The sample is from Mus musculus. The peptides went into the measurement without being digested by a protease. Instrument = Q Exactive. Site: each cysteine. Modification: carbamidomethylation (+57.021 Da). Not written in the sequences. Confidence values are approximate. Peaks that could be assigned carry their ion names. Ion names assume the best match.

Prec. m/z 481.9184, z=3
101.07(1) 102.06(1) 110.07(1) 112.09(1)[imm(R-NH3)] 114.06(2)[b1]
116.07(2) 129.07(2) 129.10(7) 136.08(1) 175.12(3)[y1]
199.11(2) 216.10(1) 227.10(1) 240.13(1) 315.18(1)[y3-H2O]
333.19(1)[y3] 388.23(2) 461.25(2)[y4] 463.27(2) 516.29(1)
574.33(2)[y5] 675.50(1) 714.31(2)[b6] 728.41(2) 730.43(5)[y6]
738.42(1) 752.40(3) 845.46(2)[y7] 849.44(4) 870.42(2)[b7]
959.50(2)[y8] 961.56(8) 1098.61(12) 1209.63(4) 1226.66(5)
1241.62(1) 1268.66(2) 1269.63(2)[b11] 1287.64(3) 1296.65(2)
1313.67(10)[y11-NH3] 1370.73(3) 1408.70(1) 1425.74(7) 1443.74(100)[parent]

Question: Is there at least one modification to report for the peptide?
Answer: Yes. Reportable: acetylation on the N-terminus.

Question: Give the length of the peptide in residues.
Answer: 12 residues in total.

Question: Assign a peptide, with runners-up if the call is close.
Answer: [Acetyl]-ASQRNDRIQASR
Probability correct: 0.99

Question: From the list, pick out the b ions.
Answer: b1, b6, b7 and b11.

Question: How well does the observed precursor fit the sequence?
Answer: The mass error is -0.3 ppm, as the calculated m/z is 481.9186.

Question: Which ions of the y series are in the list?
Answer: y1, y3, y4, y5, y6, y7 and y8.